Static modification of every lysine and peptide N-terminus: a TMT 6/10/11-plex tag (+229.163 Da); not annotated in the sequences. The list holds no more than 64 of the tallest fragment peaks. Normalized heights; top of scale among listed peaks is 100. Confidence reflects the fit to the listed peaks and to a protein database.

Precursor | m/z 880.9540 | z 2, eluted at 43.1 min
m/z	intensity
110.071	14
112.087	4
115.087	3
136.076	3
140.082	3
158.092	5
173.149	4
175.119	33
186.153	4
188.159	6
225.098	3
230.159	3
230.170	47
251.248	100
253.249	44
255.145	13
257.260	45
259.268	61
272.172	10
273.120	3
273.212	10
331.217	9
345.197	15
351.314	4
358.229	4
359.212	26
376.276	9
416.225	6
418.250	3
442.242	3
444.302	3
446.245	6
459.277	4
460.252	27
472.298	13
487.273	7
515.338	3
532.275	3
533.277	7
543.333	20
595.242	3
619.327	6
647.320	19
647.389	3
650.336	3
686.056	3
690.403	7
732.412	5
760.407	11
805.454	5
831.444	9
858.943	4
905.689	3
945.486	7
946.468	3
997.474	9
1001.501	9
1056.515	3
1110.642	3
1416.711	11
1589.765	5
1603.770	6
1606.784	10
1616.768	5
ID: DTSNIANQLDSTPR
Confidence: very strong
Modifications: only the fixed ones | Theoretical neutral mass: 1759.8903 Da | Share of listed intensity explained: 34% | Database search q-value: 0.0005 | Neutral mass: 1759.893 Da | Order taken from the database: Q8-D10, S11-T12
Fragment assignments:
175.119 y1
272.172 y2
460.252 y4
1001.501 y9
1416.711 y13
345.197 b1
446.245 b2
533.277 b3
647.320 b4
760.407 b5
831.444 b6
945.486 b7
158.092 y1-NH3
255.145 y2-NH3
442.242 y4-H2O
1056.515 b8-NH3
418.250 a2
619.327 a4
732.412 a5
112.087 imm. R-NH3
230.170 cleaved tag

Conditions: The sample comes from Lathyrus oleraceus subsp. oleraceus. Sample details: material: seed protein isolate. For digestion, trypsin was used. Spectra were acquired on Q Exactive.